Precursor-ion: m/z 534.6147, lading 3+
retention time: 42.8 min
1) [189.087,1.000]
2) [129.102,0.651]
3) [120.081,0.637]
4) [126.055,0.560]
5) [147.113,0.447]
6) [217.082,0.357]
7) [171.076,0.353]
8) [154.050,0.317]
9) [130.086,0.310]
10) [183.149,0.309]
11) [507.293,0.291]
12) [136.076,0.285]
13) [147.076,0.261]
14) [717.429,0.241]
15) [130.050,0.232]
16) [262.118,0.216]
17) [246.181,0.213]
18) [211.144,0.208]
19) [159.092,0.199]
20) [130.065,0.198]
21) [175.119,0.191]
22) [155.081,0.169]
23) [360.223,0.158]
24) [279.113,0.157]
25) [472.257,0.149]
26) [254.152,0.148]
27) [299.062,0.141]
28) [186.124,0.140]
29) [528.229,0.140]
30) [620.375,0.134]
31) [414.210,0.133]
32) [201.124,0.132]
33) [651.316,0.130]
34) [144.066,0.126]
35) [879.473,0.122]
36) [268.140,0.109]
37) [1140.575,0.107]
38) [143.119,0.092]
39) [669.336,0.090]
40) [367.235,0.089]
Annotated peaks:
| m/z | ion |
|---|---|
| 147.113 | y(1) +K |
| 246.181 | y(2) +V |
| 360.223 | y(3) +N |
| 507.293 | y(4) +F |
| 254.152 | y(4)^2 |
| 620.375 | y(5) +L |
| 717.429 | y(6) +P |
| 217.082 | b(2) +SE |
| 129.102 | y(1)-18 |
| 130.086 | y(1)-17 |
| 189.087 | a(2) |
| 414.210 | int(EQR) |
| 472.257 | int(PLFN) |
| 120.081 | immonium F |
Ranked matches:
#1 SEEQRPGTPLFNVK (confidence 99%)
Molecular formula: C70H112N20O23; Theoretical neutral mass: 1600.8209 Da; Precursor mass error: +0.8 ppm; Matched intensity: 49%; Bond coverage: 7 of 13; Cleavage: one end was not made by the enzyme; Order taken from the database: S1-E2, E3-T8

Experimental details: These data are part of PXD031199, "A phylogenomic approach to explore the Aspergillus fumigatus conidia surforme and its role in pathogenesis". Sample details: material: conidial surface peptides (trypsin shaving); medium: potato dextrose agar. The proteins underwent trypsin digestion. The mass spectrometer used for acquisition was Q Exactive HF.